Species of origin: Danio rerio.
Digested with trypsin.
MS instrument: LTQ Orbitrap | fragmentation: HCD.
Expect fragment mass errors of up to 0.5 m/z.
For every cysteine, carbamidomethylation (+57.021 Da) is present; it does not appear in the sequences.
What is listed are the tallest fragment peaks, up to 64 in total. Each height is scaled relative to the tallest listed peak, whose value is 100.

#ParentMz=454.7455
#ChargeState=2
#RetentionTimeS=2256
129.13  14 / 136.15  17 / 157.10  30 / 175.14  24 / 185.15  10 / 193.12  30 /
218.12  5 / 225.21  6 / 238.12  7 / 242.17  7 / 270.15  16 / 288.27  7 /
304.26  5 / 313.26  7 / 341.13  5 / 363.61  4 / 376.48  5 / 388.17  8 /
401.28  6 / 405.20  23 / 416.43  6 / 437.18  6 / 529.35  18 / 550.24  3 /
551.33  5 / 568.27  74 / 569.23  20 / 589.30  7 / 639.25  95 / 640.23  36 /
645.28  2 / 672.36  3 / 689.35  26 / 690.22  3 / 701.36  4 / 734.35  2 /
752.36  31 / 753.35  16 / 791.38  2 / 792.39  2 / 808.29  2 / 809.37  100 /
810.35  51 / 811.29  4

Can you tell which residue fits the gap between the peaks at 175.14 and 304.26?
The gap equals 129.12 and corresponds to glutamate (E), which has a residue mass of 129.04.

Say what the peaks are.
m/z 175.14: y1 +R
m/z 304.26: y2 +E
m/z 405.20: y3 +T
m/z 568.27: y4 +Y
m/z 639.25: y5 +A
m/z 752.36: y6 +L
m/z 809.37: y7 +G
m/z 157.10: b2 +VG
m/z 270.15: b3 +L
m/z 341.13: b4 +A
m/z 388.17: y3-NH3
m/z 550.24: y4-H2O
m/z 791.38: y7-H2O
m/z 129.13: a2
m/z 242.17: a3
m/z 313.26: a4
m/z 136.15: Y immonium
m/z 569.23: y4 iso1
m/z 640.23: y5 iso1
m/z 753.35: y6 iso1
m/z 810.35: y7 iso1

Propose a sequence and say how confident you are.
  VGLAYTER - 0.99

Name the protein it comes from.
Vitellogenin 6 precursor (vtg6, A0A8M1NG90), residues 207 to 214 (shared; other genes: 4).

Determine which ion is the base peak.
Peak at m/z 809.37, assigned y7: the last 7 residues (GLAYTER), charge 1+.

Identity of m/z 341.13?
The ion b4 gives the peak at m/z 341.13; it corresponds to the first 4 residues (VGLA), charge 1+.